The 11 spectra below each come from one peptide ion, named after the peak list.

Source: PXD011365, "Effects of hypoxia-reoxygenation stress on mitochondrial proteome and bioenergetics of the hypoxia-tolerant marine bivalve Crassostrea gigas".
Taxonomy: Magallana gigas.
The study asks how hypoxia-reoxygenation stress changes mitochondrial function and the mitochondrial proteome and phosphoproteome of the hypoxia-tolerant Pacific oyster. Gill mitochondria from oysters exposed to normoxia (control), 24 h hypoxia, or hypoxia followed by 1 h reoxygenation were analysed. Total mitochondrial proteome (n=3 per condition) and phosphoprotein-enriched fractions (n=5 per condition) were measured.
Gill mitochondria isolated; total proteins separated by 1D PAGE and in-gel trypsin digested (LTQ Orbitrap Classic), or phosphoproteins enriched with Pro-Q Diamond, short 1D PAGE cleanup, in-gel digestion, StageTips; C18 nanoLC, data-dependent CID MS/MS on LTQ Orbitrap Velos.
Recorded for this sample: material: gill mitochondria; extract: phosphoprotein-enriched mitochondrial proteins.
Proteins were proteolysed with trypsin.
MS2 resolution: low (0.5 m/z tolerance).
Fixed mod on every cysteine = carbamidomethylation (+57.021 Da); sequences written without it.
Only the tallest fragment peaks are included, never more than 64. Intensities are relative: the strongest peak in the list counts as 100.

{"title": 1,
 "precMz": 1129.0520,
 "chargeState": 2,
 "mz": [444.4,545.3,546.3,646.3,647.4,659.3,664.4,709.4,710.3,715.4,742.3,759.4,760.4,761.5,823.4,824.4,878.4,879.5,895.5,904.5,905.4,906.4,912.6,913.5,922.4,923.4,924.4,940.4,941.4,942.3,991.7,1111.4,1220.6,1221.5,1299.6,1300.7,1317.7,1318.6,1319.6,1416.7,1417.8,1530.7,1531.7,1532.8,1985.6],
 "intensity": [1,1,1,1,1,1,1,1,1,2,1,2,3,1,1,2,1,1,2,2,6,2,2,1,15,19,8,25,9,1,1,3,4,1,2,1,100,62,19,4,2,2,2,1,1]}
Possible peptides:
  LYTEGYNVPPGSTYTAVEAPK: probable, 90%
Elemental formula: C103H153N23O34
Mass error: -2.5 ppm
Ion assignments: 1317.7: y13; 1318.6: y13 isotope; 940.4: b8; 923.4: b8-17; 922.4: b8-18; 941.4: b8 isotope; 924.4: b8-17 isotope; 1220.6: y12; 1416.7: y14; 1299.6: y13-18; 1417.8: y14 isotope; 912.6: a8; 824.4: b7-17; 715.4: y7; 1221.5: y12 isotope; 878.4: y8

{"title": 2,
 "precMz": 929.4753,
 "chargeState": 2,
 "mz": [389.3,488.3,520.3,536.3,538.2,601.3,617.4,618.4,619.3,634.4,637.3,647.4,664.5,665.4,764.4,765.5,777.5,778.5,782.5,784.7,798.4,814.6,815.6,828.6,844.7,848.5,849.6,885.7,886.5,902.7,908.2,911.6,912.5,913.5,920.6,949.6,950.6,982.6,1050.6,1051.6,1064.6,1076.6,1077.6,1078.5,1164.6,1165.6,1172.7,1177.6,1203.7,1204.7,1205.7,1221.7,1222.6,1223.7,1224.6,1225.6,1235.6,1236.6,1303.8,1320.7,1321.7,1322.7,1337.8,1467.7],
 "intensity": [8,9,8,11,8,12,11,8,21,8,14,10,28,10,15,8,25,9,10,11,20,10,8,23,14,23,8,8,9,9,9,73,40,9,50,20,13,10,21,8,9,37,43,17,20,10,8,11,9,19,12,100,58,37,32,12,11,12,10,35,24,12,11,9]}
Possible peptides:
  MSATFVGNTTAIQELFK: secure, 99%
Elemental formula: C83H132N20O26S
Mass error: +1.0 ppm
Ion assignments: 1221.7: y11; 1222.6: y11 isotope; 920.6: parent-18(2+); 1320.7: y12; 664.5: y5; 777.5: y6; 1321.7: y12 isotope; 848.5: y7; 619.3: b6-18; 1050.6: y9; 949.6: y8; 1164.6: y10; 1204.7: y11-17; 637.3: b6; 950.6: y8 isotope; 1205.7: y11-17 isotope; 536.3: y4; 1177.6: b12-17; 665.4: y5 isotope; 1165.6: y10 isotope; 647.4: y5-17; 1467.7: y13; 778.5: y6 isotope; 538.2: b5; 1051.6: y9 isotope; 849.6: y7 isotope; 389.3: y3-18; 520.3: b5-18

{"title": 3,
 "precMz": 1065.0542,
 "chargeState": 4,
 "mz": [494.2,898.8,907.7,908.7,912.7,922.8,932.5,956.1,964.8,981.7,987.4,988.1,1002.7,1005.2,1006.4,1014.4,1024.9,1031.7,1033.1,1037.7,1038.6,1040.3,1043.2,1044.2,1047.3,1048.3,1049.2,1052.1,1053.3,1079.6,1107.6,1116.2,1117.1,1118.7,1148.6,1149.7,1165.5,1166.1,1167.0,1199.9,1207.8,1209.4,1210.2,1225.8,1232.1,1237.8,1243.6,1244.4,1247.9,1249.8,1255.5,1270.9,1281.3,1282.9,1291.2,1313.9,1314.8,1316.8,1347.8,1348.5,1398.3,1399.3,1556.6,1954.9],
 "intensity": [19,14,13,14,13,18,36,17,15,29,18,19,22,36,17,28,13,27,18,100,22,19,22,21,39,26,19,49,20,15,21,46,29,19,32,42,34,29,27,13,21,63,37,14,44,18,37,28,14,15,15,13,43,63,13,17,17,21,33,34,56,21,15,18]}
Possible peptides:
  TDTVLPIHAEAPAFTEM(ox)SVEQEVLETGIKVVDLLAPYSK: probable, 90%
Elemental formula: C191H306N44O63S
Mass error: +1.5 ppm
Ion assignments: 1037.7: y28(3+); 1209.4: y22(2+); 1282.9: y23(2+); 1052.1: y19(2+) or b29(3+); 1116.2: y20(2+); 1281.3: y35(3+); 1243.6: y34(3+); 932.5: y25(3+); 1165.5: y21(2+); 1148.6: b11; 1014.4: b19(2+); 1316.8: b13; 494.2: y4; 964.8: b18(2+); 1255.5: b35(3+); 898.8: y24(3+)

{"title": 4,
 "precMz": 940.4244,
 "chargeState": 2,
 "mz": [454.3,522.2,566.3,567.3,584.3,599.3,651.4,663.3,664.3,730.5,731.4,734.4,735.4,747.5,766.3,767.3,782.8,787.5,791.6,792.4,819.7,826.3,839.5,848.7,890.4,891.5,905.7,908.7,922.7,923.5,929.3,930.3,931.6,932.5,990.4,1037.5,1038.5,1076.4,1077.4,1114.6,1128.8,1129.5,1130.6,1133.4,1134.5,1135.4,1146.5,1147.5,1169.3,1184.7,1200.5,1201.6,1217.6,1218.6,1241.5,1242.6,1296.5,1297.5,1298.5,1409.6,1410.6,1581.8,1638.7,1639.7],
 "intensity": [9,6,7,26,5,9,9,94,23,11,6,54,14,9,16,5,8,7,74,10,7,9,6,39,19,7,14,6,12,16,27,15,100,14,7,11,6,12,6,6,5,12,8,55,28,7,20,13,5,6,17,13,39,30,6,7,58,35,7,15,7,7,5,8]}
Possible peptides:
  QITQIYGFYDECQSK: probable, 90%
Elemental formula: C83H122N20O28S
Mass error: -6.2 ppm
Ion assignments: 931.6: parent-18(2+); 1296.5: y10; 1133.4: y9; 1297.5: y10 isotope; 1134.5: y9 isotope; 929.3: y7; 567.3: b5-17; 766.3: y6; 1409.6: y11; 930.3: y7 isotope; 1076.4: y8; 730.5: b6-17; 651.4: y5; 454.3: b4-17; 747.5: b6; 1410.6: y11 isotope; 566.3: b5-18; 787.5: b7-17; 1077.4: y8 isotope; 1114.6: b9; 522.2: y4; 731.4: b6-17 isotope; 584.3: b5; 767.3: y6 isotope; 1638.7: y13

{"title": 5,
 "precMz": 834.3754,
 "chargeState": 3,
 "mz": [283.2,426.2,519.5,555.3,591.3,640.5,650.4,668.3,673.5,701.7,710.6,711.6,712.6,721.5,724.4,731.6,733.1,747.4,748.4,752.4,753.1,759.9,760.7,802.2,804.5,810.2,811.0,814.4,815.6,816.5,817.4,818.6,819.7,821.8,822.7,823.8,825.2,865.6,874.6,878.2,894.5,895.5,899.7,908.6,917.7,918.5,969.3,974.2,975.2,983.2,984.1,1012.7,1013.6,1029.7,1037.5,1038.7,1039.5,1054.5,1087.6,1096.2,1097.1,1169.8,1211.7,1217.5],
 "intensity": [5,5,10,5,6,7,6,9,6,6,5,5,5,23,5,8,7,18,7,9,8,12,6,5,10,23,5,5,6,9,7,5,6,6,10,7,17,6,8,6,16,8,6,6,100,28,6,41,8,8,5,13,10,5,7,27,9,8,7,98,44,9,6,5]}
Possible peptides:
  YFDEISQDTGKYCFGVDDTLK: secure, 99%
Elemental formula: C111H161N25O39S
Mass error: -2.4 ppm
Ion assignments: 917.7: y16(2+); 1096.2: y19(2+); 974.2: y17(2+); 1038.7: y18(2+); 810.2: y14(2+); 747.4: y7; 894.5: y8; 804.5: b13(2+); 1169.8: y20(2+); 752.4: y13(2+); 668.3: b5; 1054.5: y9; 895.5: y8 isotope; 748.4: y7 isotope; 1037.5: y9-17; 591.3: y5; 650.4: b5-18; 283.2: a2; 555.3: b4; 426.2: b3; 1217.5: y10; 724.4: b12(2+)

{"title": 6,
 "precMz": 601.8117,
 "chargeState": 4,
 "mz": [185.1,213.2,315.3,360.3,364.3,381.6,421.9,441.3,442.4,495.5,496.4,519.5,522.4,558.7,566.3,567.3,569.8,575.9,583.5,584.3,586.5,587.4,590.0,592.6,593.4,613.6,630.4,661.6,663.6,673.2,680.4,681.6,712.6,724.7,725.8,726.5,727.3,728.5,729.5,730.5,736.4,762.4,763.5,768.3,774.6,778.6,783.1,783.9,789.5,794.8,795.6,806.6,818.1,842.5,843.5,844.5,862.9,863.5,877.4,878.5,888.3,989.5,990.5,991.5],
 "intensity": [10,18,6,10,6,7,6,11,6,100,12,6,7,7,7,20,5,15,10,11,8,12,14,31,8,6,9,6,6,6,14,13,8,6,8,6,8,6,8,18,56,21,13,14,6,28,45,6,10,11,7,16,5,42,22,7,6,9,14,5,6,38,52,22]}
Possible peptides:
  VVATGSDPLNEEERNLLSVAYK: secure, 99%
Elemental formula: C104H170N28O37
Mass error: -4.4 ppm
Ion assignments: 736.4: y20(3+); 783.1: y13(2+); 592.6: y15(3+); 567.3: y5; 806.6: b15(2+); 680.4: y6; 441.3: y11(3+); 630.4: b7; 727.3: b8; 712.6: y19(3+); 661.6: y11(2+); 862.9: b16(2+); 888.3: y15(2+)

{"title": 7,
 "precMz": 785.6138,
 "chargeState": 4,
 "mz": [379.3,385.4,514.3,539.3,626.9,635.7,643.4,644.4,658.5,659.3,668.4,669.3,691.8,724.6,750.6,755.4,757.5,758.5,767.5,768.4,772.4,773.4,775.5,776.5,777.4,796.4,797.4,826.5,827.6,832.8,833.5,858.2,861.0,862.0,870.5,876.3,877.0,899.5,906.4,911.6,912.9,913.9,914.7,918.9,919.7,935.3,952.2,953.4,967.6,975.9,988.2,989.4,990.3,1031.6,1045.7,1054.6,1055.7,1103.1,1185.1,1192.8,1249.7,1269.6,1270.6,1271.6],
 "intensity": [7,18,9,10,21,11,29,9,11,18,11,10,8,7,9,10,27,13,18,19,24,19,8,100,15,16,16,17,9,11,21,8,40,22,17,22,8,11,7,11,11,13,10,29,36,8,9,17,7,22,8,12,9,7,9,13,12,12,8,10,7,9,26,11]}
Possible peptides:
  KVDAPFVPSCKGPGDASNFDDYEEEPLR: probable, 90%
Elemental formula: C137H203N35O48S
Mass error: +0.7 ppm
Ion assignments: 643.4: y5; 757.5: b7; 772.4: y6; 385.4: y3; 659.3: b19(3+); 758.5: b7 isotope; 1103.1: b21(2+); 989.4: b27(3+); 658.5: b6; 755.4: y6-17; 514.3: y4; 644.4: y5 isotope; 1045.7: b20(2+); 935.3: y7; 988.2: b19(2+); 379.3: b7(2+)

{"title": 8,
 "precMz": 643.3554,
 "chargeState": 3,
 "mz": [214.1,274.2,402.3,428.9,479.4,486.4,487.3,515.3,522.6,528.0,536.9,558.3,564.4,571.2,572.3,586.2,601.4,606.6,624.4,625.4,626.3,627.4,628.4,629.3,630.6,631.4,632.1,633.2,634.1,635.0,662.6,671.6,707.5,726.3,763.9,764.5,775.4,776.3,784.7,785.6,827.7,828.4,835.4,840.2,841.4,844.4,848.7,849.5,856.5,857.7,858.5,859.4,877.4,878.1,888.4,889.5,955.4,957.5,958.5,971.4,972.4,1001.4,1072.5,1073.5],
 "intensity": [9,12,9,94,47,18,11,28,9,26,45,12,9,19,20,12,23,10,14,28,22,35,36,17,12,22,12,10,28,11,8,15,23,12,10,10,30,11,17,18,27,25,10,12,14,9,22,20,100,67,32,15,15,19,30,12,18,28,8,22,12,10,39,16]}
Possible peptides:
  NVGMIAGGTGITPMLQLVR: secure, 99%
Elemental formula: C83H146N24O24S2
Mass error: +3.1 ppm
Ion assignments: 856.5: y7; 428.9: y7(2+); 857.7: y17(2+); 479.4: y8(2+); 536.9: b12(2+); 1072.5: b12; 628.4: y5; 515.3: y4 or b5; 957.5: y8; 828.4: b17(2+); 707.5: y14(2+) or b15(2+); 971.4: b11; 486.4: b11(2+); 629.3: y5 isotope; 1073.5: b12 isotope; 877.4: b18(2+); 972.4: b11 isotope; 274.2: y2; 763.9: y15(2+); 402.3: b4; 214.1: b2; 564.4: y10(2+); 958.5: y8 isotope

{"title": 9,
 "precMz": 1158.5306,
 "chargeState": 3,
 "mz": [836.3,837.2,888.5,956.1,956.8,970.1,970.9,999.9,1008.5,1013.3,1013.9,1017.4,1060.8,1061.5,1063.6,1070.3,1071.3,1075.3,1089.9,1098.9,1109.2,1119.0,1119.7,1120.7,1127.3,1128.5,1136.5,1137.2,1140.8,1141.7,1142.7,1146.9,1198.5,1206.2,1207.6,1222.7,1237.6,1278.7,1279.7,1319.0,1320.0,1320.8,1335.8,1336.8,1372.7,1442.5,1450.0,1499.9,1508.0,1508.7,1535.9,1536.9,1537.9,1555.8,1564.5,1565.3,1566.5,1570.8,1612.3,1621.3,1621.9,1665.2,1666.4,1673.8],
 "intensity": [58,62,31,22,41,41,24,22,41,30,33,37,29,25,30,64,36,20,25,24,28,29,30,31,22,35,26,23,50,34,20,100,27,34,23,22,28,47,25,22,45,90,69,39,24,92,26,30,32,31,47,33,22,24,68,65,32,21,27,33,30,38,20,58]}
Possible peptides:
  KESESCDCLQGFQMTHSLGGGTGSGMGTLLISK: probable, 90%
Elemental formula: C142H233N41O52S4
Mass error: -0.9 ppm
From protein: Tubulin beta chain (CGI_10010163, K1PN21)
Position in protein: 122-154
Protein's organism: Magallana gigas
Ion assignments: 1335.8: y15; 1564.5: b30(2+); 1070.3: b18(2+); 837.2: y18(2+); 836.3: b7; 1535.9: y17; 1278.7: y14; 1320.0: y26(2+); 970.1: b16(2+); 1336.8: y15 isotope; 1017.4: y21(2+); 1206.2: b22(2+); 1536.9: y17 isotope; 1508.0: b29(2+); 1063.6: y11; 1237.6: b10; 1279.7: y14 isotope; 1098.9: b19(2+); 1127.3: b20(2+)

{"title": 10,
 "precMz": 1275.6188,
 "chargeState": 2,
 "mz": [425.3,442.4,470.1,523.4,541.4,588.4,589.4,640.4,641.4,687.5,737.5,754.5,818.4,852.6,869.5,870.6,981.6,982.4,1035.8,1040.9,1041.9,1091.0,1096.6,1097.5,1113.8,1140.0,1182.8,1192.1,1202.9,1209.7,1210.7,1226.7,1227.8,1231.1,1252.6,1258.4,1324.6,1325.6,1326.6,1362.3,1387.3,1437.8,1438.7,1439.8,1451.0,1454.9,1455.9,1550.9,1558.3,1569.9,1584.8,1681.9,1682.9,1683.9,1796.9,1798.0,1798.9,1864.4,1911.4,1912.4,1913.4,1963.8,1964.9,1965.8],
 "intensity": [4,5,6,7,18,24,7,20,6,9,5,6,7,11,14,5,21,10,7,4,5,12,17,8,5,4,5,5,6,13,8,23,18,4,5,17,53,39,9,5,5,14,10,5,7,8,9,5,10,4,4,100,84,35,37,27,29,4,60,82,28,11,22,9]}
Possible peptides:
  GVDVVAVNDPFIDLDYMVYMFK: secure, 99%
Elemental formula: C119H176N24O34S2
Mass error: +0.3 ppm
Ion assignments: 1681.9: y13; 1682.9: y13 isotope; 1324.6: y10; 1325.6: y10 isotope; 1796.9: y14; 1798.0: y14 isotope; 588.4: y4; 1226.7: b12; 981.6: y7; 640.4: b7; 541.4: b6; 1227.8: b12 isotope; 1096.6: y8 or b11-17; 869.5: b9; 1437.8: y11; 1209.7: y9 or b12-17; 1091.0: y18(2+); 852.6: b9-17; 982.4: y7 isotope; 1438.7: y11 isotope; 687.5: y5; 1455.9: b14 isotope; 1454.9: b14; 818.4: y6; 523.4: b6-18; 589.4: y4 isotope; 754.5: b8; 641.4: b7 isotope; 1113.8: b11; 737.5: b8-17; 870.6: b9 isotope; 442.4: a5; 1569.9: b15; 1584.8: y12; 425.3: y3; 1140.0: y19(2+)

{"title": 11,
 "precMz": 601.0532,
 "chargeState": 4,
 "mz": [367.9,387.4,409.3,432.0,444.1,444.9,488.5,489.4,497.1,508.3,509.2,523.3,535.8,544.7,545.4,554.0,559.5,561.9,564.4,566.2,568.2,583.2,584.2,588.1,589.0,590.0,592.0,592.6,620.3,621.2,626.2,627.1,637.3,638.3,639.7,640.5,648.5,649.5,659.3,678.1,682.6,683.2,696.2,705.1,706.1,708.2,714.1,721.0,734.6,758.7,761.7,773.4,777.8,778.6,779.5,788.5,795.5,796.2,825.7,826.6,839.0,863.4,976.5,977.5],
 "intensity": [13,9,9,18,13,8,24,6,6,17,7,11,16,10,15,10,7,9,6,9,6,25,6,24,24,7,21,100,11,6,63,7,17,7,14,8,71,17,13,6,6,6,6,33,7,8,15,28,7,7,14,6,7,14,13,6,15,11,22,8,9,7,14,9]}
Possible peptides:
  QLFHPEQLISGKEDAANNYAR: probable, 95%
Elemental formula: C105H161N31O34
Mass error: +0.6 ppm
Ion assignments: 648.5: y12(2+); 626.2: b11(2+) or y17(3+); 705.1: y13(2+); 825.7: y15(2+); 637.3: y5; 508.3: b4-18 or y14(3+); 761.7: y14(2+); 976.5: b8-17; 523.3: y4; 554.0: b9(2+); 409.3: y3; 977.5: b8-17 isotope; 708.2: y6; 863.4: b7-17; 638.3: y5 isotope